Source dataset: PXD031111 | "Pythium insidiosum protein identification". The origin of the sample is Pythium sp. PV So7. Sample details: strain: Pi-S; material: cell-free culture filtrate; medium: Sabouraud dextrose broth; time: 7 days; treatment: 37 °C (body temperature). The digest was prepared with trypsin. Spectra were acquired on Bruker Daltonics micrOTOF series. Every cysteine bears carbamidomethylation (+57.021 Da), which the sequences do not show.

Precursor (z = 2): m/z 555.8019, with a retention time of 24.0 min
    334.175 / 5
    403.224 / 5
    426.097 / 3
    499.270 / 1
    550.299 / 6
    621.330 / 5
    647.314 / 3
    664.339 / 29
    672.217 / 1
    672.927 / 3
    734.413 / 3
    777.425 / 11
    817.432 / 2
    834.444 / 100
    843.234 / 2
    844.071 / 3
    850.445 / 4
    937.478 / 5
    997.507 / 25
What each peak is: y3 +DLR at 403.224; y4 +F at 550.299; y5 +N at 664.339; y6 +I at 777.425; y7 +G at 834.444; y8 +Y at 997.507; b3 +LYG at 334.175; y5-NH3 at 647.314
Sequence: LYGINFDLR 99%
Mods: none
Chemical formula: C52H79N13O14
Matched intensity: 85%
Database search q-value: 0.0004
Protein match: glucan endo-1,3-beta-D-glucosidase (P43SY_010081, A0AAD5LQH1)
Measured neutral mass: 1109.589 Da